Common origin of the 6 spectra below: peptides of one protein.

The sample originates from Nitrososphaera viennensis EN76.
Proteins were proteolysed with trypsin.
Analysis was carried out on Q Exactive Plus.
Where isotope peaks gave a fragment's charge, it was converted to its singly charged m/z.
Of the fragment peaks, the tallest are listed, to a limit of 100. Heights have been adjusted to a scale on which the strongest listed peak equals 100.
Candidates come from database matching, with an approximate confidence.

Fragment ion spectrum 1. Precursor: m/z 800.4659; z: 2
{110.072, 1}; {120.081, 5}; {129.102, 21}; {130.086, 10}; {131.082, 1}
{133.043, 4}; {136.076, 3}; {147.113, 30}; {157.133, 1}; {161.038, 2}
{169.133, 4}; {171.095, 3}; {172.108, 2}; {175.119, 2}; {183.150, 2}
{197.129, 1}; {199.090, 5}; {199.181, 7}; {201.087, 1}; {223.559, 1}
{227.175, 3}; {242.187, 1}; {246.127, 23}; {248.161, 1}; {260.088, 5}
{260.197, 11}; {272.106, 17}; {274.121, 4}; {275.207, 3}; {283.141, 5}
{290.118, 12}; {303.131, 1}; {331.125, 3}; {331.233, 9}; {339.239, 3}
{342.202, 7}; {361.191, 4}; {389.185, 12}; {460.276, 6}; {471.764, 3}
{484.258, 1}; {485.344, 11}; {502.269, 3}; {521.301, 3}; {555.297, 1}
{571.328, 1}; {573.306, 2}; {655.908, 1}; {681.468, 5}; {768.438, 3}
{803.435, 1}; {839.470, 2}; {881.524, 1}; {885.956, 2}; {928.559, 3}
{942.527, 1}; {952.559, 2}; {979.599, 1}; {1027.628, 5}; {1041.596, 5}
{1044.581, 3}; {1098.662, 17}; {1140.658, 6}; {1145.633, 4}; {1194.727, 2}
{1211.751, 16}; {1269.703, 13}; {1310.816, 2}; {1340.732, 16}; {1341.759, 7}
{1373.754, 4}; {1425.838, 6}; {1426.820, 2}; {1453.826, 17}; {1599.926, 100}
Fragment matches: 129.102 is y1-18 | 130.086 is y1-17 | 131.082 is a2 | 147.113 is y1 | 201.087 is internal EA | 242.187 is y2-18 | 260.197 is y2 | 272.106 is b3-18 | 290.118 is b3 | 331.233 is y3 | 361.191 is a4 | 389.185 is b4 | 460.276 is y4 | 471.764 is b9(2+) | 484.258 is b5-18 | 502.269 is b5 | 521.301 is b10(2+) | 555.297 is b6-18 | 573.306 is b6 | 655.908 is y12(2+) | 928.559 is y8 | 942.527 is b9 | 1027.628 is y9 | 1041.596 is b10 | 1098.662 is y10 | 1140.658 is b11 | 1194.727 is y11-17 | 1211.751 is y11 | 1269.703 is b12 | 1310.816 is y12 | 1340.732 is b13 | 1453.826 is b14 | 1599.926 is parent
Likeliest peptide: ASMVLAVNRVVEAIK
Match confidence: confident
Also possible: n/a

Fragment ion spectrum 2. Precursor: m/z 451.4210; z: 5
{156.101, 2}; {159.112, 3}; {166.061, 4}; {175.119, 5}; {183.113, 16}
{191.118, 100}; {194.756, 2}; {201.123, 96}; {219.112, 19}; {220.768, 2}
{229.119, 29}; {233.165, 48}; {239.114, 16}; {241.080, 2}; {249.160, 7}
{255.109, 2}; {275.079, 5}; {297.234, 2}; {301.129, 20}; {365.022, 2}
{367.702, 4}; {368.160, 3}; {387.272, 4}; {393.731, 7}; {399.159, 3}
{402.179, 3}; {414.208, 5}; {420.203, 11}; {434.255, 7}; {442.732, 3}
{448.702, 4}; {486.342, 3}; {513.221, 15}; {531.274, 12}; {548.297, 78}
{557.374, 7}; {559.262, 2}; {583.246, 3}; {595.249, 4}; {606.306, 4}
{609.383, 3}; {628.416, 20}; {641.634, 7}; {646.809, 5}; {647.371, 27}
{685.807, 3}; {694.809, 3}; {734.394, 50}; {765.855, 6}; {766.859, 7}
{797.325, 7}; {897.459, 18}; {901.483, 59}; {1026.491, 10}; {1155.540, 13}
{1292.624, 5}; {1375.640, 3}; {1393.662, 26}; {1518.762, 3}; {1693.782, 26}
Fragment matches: 191.118 is a2 | 201.123 is internal LD-28 | 219.112 is b2 | 229.119 is internal LD | 239.114 is internal HT | 301.129 is internal YH | 367.702 is y6(2+) | 402.179 is internal YHT | 434.255 is y3 | 531.274 is y4-17 | 548.297 is y4 | 646.809 is y10(2+) | 647.371 is y5 | 734.394 is y6 | 765.855 is y12(2+) | 897.459 is y7 | 1026.491 is y8 | 1155.540 is y9 | 1292.624 is y10 | 1375.640 is y11-18 | 1393.662 is y11 | 1693.782 is y13
Likeliest peptide: AFLDIYHTHEEYSVNMRK
Match confidence: confident
Also possible: n/a

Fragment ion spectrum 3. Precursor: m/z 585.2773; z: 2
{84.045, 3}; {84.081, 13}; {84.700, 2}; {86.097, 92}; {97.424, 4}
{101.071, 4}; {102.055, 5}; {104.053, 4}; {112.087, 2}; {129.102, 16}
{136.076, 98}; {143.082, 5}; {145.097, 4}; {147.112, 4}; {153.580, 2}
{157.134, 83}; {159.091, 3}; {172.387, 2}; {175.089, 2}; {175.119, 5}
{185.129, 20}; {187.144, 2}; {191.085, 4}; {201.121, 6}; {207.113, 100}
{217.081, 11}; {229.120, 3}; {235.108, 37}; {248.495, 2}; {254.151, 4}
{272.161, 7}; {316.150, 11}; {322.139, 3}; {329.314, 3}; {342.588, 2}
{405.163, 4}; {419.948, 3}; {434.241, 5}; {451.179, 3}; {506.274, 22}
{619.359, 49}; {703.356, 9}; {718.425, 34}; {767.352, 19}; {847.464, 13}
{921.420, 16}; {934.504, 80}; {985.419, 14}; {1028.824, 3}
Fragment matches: 84.081 is immonium K-17 | 86.097 is immonium L/I | 104.053 is immonium M | 129.102 is y1-18 | 147.112 is y1 | 157.134 is a2 | 159.091 is immonium W | 185.129 is b2 | 254.151 is b3-18 | 272.161 is b3 | 434.241 is y3 | 703.356 is y5-64 | 767.352 is y5 | 985.419 is y7
Likeliest peptide: ALSMWM(+15.99)TWK
Match confidence: confident
Also possible: n/a

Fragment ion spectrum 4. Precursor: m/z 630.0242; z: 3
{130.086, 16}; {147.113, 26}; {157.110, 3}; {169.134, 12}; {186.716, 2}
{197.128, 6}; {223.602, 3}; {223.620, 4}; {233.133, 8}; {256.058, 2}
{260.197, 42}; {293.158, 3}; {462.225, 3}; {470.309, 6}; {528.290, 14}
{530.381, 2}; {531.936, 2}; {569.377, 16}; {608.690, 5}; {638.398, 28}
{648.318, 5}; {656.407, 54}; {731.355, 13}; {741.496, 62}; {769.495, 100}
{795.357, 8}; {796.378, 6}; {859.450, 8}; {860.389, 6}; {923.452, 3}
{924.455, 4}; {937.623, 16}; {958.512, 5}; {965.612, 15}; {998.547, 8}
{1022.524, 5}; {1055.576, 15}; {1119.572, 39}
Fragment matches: 130.086 is y1-17 | 147.113 is y1 | 169.134 is internal PV-28 | 197.128 is internal PV | 260.197 is y2 | 462.225 is y8(2+) | 470.309 is b4 | 569.377 is b5 | 608.690 is parent-64(3+) | 638.398 is b6-18 | 648.318 is y6 | 656.407 is b6 | 731.355 is y7-64 | 741.496 is a7 | 769.495 is b7 | 795.357 is y7 | 859.450 is y8-64 | 923.452 is y8 | 924.455 is y8+i | 937.623 is a9 | 965.612 is b9 | 1022.524 is y9 | 1055.576 is y10-64 | 1119.572 is y10
Likeliest peptide: RVLTVSIPVKM(+15.99)DSGEIK
Match confidence: confident
Also possible: n/a

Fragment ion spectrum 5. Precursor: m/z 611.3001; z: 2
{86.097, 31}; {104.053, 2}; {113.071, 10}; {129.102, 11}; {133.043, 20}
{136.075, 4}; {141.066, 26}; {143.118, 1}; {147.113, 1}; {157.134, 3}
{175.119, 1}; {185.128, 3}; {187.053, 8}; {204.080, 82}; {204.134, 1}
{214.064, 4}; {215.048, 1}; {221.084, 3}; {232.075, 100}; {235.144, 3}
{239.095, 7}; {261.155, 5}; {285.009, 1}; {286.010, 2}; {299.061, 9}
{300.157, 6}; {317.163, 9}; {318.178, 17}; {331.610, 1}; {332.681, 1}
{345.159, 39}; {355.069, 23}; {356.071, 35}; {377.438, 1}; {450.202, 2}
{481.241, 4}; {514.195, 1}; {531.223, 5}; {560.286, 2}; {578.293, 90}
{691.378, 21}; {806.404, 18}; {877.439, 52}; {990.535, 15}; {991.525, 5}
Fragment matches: 86.097 is immonium L/I | 129.102 is y1-18 | 133.043 is a1 | 136.075 is immonium Y | 147.113 is y1 | 157.134 is internal AI-28 | 185.128 is internal AI | 204.080 is a2 | 204.134 is y2 | 214.064 is b2-18 | 232.075 is b2 | 261.155 is y3 | 300.157 is internal IAD | 317.163 is a3 | 318.178 is y4 | 345.159 is b3 | 481.241 is y5 | 531.223 is b5 | 578.293 is y6 | 691.378 is y7 | 806.404 is y8 | 877.439 is y9 | 990.535 is y10
Likeliest peptide: C(+57.02)AIADIPYGGGK
Match confidence: confident
Also possible: n/a

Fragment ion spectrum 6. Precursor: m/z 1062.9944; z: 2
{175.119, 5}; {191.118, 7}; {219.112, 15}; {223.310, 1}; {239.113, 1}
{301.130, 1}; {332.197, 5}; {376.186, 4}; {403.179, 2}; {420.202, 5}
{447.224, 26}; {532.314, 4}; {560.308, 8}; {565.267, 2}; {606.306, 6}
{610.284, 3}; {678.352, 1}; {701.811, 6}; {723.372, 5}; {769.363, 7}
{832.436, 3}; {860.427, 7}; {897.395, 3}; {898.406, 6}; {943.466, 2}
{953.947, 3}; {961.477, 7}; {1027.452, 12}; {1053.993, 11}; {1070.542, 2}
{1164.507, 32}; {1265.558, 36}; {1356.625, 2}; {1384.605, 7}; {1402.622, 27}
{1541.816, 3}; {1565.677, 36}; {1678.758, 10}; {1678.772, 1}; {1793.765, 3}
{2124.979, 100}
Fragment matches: 175.119 is y1 | 191.118 is a2 | 219.112 is b2 | 239.113 is internal HT | 301.130 is internal YH | 332.197 is b3 | 376.186 is internal FLD | 403.179 is y3-17 | 420.202 is y3 | 447.224 is b4 | 532.314 is a5 | 560.308 is b5 | 606.306 is y5 | 701.811 is y11(2+) | 723.372 is b6 | 769.363 is y6 | 832.436 is a7 | 860.427 is b7 | 897.395 is y14(2+) | 898.406 is y7 | 943.466 is b8-18 | 953.947 is y15(2+) | 961.477 is b8 | 1027.452 is y8 | 1053.993 is parent-18(2+) | 1164.507 is y9 | 1265.558 is y10 | 1356.625 is b11 | 1384.605 is y11-18 | 1402.622 is y11 | 1565.677 is y12 | 1678.758 is y13 | 2124.979 is parent
Likeliest peptide: AFLDIYHTHEEYSVNMR
Match confidence: confident
Also possible: n/a

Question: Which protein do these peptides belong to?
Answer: Glutamate dehydrogenase (gdhA, A0A060HPJ2).

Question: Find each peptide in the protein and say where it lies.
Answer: RVLTVSIPVKMDSGEIK (37-53), ALSMWMTWK (86-94), CAIADIPYGGGK (95-106), AFLDIYHTHEEYSVNMR (379-395), AFLDIYHTHEEYSVNMRK (379-396), ASMVLAVNRVVEAIK (397-411).

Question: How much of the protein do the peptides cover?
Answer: Coverage = 71/417 residues = 17%.